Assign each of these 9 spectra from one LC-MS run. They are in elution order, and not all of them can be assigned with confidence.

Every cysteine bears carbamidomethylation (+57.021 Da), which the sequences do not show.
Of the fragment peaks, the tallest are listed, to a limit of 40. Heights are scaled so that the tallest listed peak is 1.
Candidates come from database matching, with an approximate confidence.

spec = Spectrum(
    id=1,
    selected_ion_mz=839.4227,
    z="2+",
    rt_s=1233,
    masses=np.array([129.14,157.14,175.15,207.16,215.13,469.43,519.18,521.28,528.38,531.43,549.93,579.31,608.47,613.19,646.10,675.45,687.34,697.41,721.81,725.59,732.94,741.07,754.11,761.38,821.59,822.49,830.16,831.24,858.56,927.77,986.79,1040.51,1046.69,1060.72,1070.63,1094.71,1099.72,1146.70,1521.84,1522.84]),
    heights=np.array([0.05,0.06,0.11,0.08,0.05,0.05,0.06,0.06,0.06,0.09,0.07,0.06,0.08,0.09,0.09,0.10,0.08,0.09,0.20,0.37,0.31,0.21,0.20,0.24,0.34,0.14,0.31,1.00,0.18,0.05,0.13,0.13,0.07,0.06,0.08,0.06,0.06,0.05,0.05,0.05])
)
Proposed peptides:
- RHSNIPAHVSPCFR, 90%
Chemical formula: C72H112N26O19S | Observed mass: 1676.831 Da | Order taken from the database: H2-I5, P6-S10, P11-F13
Fragment assignments: {"129.14": "a1", "157.14": "y1-H2O", "175.15": "y1", "579.31": "y4", "608.47": "b5", "687.34": "b6-H2O", "761.38": "y13^2", "830.16": "p-H2O^2", "1070.63": "y9", "1099.72": "b10", "1521.84": "y13", "1522.84": "y13+i"}

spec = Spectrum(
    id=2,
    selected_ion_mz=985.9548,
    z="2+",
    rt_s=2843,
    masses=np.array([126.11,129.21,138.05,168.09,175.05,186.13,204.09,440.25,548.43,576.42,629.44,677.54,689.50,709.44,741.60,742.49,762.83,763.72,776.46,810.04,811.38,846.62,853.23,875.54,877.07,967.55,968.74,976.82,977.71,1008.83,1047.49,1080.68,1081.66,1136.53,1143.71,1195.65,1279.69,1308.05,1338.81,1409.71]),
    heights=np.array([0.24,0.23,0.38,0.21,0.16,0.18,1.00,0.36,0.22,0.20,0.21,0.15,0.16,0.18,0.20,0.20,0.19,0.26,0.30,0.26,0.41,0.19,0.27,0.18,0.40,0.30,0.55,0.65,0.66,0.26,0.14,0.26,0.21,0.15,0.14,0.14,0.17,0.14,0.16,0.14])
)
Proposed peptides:
- AFKDDDFEQVSLGDQEK, 90%
Chemical formula: C85H127N21O33 | Observed mass: 1969.895 Da | Order taken from the database: A1-F2, K3-D6, F7-E8, G13-K17
Fragment assignments: {"129.21": "y1-H2O", "576.42": "y5", "689.50": "y6", "776.46": "y7", "811.38": "a7", "875.54": "y8", "877.07": "y15^2", "968.74": "b8", "976.82": "p-H2O^2", "1195.65": "b10", "1279.69": "y11"}

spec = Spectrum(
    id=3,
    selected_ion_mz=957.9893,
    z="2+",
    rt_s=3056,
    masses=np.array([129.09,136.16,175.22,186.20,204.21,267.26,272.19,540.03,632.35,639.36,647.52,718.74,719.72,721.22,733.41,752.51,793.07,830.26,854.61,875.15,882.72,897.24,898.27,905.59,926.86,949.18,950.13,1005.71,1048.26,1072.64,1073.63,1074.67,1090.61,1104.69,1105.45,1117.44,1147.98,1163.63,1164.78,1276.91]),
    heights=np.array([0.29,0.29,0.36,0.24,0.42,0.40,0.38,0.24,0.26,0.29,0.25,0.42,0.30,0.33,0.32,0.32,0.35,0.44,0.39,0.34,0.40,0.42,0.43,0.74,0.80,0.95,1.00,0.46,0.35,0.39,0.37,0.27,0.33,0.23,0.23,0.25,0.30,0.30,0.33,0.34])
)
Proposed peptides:
- HELCVLSASGTISNASLR, 90%
Chemical formula: C79H135N25O28S | Observed mass: 1913.964 Da | Order taken from the database: H1-E2, L3-C4, S7-A8, S9-I12, S13-L17
Fragment assignments: {"175.22": "y1", "267.26": "b2", "540.03": "b4", "639.36": "b5", "647.52": "y6", "752.51": "b6", "949.18": "p-H2O^2", "1005.71": "y10", "1163.63": "y12", "1276.91": "y13"}

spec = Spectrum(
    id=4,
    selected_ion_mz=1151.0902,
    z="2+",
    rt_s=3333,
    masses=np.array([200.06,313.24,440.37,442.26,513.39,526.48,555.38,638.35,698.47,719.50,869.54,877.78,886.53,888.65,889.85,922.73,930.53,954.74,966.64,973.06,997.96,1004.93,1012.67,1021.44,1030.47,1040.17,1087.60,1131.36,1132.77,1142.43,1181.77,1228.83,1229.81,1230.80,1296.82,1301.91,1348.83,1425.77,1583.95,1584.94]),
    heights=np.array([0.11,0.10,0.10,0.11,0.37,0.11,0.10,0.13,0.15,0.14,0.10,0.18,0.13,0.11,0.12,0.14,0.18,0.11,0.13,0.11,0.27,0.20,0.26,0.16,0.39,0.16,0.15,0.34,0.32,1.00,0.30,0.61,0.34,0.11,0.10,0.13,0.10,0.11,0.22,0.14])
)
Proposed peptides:
- EIAQLYGTEVSLEAVEEHRK, 90%
Chemical formula: C100H161N27O35 | Observed mass: 2300.166 Da | Order taken from the database: E1-I2, A3-Q4, G7-T8, V10-V15, H18-K20
Fragment assignments: {"440.37": "y3", "442.26": "b4", "555.38": "b5", "698.47": "y5", "930.53": "y16^2", "1030.47": "y18^2", "1087.60": "b10-NH3", "1142.43": "p-H2O^2", "1296.82": "y11", "1425.77": "y12", "1583.95": "y14", "1584.94": "y14+i"}

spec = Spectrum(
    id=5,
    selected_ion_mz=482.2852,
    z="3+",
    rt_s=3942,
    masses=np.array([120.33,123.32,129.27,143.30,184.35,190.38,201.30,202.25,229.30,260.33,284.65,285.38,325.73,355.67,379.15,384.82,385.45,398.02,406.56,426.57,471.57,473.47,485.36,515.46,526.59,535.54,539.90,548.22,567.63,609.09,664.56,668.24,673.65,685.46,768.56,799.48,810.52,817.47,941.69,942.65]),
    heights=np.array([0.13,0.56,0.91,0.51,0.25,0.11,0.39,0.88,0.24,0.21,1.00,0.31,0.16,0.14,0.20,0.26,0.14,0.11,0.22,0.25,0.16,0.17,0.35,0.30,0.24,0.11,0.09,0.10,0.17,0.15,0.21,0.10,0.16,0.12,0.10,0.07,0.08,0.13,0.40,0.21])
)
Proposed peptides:
- VEFKPESIAALKL, 99%
Chemical formula: C68H113N15O19 | Observed mass: 1443.834 Da | Order taken from the database: P5-S7, A9-L11, K12-L13
Fragment assignments: {"120.33": "imm. F", "201.30": "a2", "229.30": "b2", "260.33": "y2", "406.56": "y11^3", "471.57": "y9^2", "515.46": "y5", "526.59": "y10-H2O^2", "535.54": "y10^2", "609.09": "y11^2", "664.56": "y12-H2O^2", "673.65": "y12^2", "799.48": "b7-H2O", "817.47": "b7", "941.69": "y9", "942.65": "y9+i"}

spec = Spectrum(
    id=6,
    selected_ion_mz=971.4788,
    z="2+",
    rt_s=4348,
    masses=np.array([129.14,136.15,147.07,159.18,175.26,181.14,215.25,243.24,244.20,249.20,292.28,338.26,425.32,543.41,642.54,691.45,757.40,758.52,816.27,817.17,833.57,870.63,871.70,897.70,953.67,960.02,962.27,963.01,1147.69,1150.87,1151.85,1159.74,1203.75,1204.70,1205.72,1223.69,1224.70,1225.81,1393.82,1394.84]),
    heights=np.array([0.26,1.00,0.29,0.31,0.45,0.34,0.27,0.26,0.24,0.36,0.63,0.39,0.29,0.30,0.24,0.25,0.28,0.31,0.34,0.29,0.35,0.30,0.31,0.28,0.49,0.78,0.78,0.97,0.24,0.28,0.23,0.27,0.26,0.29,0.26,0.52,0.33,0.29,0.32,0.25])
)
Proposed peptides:
- YIGSGAGLGSEALM[+15.9949]ELETK, 60%
Observed mass: 1940.943 Da
Fragment assignments: {"129.14": "y1-H2O", "147.07": "y1", "249.20": "a2", "691.45": "a8", "758.52": "b9-H2O", "833.57": "y17^2", "962.27": "p-H2O^2", "1223.69": "y11", "1224.70": "y11+i", "1393.82": "y13", "1394.84": "y13+i"}

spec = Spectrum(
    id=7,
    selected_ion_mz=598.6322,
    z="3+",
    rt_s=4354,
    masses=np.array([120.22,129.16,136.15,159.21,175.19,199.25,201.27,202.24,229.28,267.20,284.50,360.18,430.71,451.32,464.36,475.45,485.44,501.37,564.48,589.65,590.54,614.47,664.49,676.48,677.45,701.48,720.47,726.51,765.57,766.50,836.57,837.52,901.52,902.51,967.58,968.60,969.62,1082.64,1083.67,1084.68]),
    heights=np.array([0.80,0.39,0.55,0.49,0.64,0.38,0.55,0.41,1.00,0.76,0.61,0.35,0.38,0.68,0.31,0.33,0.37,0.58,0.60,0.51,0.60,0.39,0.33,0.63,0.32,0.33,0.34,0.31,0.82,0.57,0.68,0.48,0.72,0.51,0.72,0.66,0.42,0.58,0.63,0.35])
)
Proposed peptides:
- SQIHLFWGNM[+15.9949]LFER, 98%
Chemical formula: C83H120N22O21S | Observed mass: 1792.875 Da | Order taken from the database: S1-F6, W7-G8, F12-E13
Fragment assignments: {"120.22": "imm. F", "159.21": "imm. W", "175.19": "y1", "451.32": "y3", "485.44": "b8^2", "564.48": "y4", "726.51": "b6", "1083.67": "b9", "1084.68": "b9+i"}

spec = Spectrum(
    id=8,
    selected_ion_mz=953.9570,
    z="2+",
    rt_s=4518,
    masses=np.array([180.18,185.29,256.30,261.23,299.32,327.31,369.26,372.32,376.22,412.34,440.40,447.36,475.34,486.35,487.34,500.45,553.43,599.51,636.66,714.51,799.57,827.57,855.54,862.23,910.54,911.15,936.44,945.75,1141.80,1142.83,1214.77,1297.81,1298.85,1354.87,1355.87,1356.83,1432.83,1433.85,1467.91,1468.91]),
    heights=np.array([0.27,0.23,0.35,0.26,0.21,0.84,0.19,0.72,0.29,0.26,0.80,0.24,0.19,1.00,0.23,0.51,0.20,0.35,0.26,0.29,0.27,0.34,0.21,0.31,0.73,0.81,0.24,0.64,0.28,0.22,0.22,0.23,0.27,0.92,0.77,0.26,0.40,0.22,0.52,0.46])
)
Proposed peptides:
- IM[+15.9949]DVSMNCILDLPNQK, 99%
Chemical formula: C79H135N21O27S3 | Observed mass: 1905.899 Da | Order taken from the database: I1-M2, S5-M6, N7-I9, P13-K16
Fragment assignments: {"261.23": "b2", "372.32": "y3-NH3", "376.22": "b3", "447.36": "a4", "475.34": "b4", "486.35": "y4", "487.34": "y4+i", "599.51": "y5", "714.51": "y6", "827.57": "y7", "1214.77": "y10", "1432.83": "y12", "1433.85": "y12+i"}

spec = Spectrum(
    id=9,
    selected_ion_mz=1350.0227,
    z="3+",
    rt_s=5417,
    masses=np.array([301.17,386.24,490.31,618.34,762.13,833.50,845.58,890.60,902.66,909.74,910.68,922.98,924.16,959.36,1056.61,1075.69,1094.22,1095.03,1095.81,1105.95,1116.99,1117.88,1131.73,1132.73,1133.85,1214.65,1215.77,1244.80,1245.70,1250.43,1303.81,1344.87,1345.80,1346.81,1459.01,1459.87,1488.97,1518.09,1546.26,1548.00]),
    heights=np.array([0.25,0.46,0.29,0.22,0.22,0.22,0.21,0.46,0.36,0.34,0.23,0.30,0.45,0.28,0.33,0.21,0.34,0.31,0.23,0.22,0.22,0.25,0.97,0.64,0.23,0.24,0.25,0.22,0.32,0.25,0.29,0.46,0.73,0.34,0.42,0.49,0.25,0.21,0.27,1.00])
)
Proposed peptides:
- VSNIAYNVVNGICTPVKDQSAPVYITIGDGGNIEGLATK, 90%
Chemical formula: C177H287N47O59S | Observed mass: 4047.046 Da | Order taken from the database: V1-N3, I4-A21, P22-Y24, T26-G30, N32-I33, E34-K39
Fragment assignments: {"618.34": "y6", "833.50": "a8", "845.58": "y8", "902.66": "y9", "909.74": "y18^2", "1131.73": "y12 or b11", "1244.80": "y13 or b12", "1250.43": "y36^3", "1345.80": "y14", "1346.81": "y14+i", "1459.01": "y15"}

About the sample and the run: Organism: Arabidopsis thaliana. Anti-GFP or anti-MYC trap immunoprecipitation from 10-day-old seedlings in modified RIPA buffer; single SDS-PAGE gel slice, in-gel trypsin/LysC digestion; nanoLC C18 100-min gradient on Orbitrap Fusion, HCD MS/MS in ion trap. The sample: material: seedlings; time: 10 days old. Proteins were proteolysed with trypsin. MS/MS acquired on Orbitrap Fusion. Low-resolution MS/MS; allow 0.5 m/z on fragment masses.